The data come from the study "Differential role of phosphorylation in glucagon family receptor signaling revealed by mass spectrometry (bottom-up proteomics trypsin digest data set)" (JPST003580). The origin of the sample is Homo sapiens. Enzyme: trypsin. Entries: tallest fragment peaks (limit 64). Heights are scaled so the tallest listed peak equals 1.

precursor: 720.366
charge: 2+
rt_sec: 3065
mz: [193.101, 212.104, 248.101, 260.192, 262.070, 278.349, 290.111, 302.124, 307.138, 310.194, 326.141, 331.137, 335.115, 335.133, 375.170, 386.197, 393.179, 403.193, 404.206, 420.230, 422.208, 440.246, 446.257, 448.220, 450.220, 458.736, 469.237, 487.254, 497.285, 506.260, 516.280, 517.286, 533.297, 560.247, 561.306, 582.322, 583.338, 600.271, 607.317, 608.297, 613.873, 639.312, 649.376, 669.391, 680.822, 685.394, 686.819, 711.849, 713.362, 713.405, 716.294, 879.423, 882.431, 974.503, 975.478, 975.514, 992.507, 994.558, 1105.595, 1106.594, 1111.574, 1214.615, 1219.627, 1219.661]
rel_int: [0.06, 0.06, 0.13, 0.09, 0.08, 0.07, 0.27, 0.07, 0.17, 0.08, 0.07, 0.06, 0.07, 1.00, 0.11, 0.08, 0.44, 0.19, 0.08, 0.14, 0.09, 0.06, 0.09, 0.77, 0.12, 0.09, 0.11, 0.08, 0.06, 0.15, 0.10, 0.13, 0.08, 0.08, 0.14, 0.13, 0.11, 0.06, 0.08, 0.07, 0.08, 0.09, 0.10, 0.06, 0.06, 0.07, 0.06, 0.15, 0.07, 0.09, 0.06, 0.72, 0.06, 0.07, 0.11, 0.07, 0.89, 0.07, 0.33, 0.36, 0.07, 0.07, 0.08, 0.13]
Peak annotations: y3 at 393.179 | y4 at 506.260 | y5 at 607.317 | y8 at 879.423 | y9 at 992.507 | y10 at 1105.595 | y11 at 1219.627 | b2 at 335.133 | b3 at 448.220 | b4 at 561.306 | y3-H2O at 375.170 | y7-NH3 2+ at 403.193 | y9-H2O at 974.503 | y9-NH3 at 975.478 | a2 at 307.138 | a3 at 420.230 | precursor-NH3 2+ at 711.849 | y9-H2O isotope at 975.514 | y10 isotope at 1106.594
Likeliest peptide: (+57.02)-YNILGTNTIMDK (prob. 0.90)
PTMs: carbamidomethylation on the N-terminus; Chemical formula: C62H102N16O21S; Calculated mass: 1438.7126 Da; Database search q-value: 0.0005; Protein match: Heterogeneous nuclear ribonucleoprotein U (HNRNPU, Q00839); Protein positions: 525-536; Order taken from the database: G5-N7, M10-K12